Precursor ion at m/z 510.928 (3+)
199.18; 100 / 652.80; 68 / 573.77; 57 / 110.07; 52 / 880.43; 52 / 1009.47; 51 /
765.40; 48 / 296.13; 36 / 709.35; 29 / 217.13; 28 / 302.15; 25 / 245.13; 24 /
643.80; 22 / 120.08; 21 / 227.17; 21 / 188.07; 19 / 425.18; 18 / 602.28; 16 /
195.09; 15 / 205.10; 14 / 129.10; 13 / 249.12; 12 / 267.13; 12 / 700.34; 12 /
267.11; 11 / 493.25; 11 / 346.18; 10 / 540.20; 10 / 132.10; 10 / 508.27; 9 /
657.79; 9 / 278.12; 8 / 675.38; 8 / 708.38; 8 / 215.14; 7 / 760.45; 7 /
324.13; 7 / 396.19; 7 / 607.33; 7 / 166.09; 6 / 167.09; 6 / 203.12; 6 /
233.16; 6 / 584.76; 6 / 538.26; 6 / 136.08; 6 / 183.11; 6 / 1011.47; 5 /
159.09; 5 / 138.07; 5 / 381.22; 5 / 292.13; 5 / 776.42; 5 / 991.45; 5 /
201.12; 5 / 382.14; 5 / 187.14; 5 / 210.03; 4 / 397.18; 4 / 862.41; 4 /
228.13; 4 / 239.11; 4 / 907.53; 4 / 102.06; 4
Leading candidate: LLTGHEDGTVRFW - 0.99
Molecular formula: C70H103N19O20; Intensity explained: 73%; Bonds covered: 11 of 12
Fragment matches:
199.18  a2
652.80  y11++
573.77  y9++
110.07  imm H
880.43  y7
1009.47  y8
765.40  y6
296.13  internal TGH
709.35  y12++
643.80  y11-H2O++
120.08  imm F
227.17  b2
425.18  internal TGHE
602.28  y10++
195.09  internal GH
205.10  y1
700.34  y12-H2O++
267.11  internal HE
346.18  y5-NH3++
508.27  y3
278.12  internal TGH-H2O
708.38  y5
215.14  internal LT
324.13  internal GHE
607.33  y4
167.09  internal GH-CO
183.11  internal TV-H2O
159.09  imm W
991.45  y8-H2O
201.12  internal TV
382.14  internal HED
187.14  internal LT-CO
862.41  y7-H2O
239.11  internal HE-CO
102.06  imm E

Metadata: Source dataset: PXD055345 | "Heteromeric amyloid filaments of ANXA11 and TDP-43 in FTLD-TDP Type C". Species sampled: Homo sapiens. Conditions of this sample: material: prefrontal cortex, sarkosyl-insoluble filament extract; clinical group: FTLD-TDP type C; extract: sarkosyl-insoluble, chymotrypsin digest; fraction: 1. The peptides come from proteins digested with chymotrypsin. Mass spectrometer Q Exactive Plus, fragmentation HCD.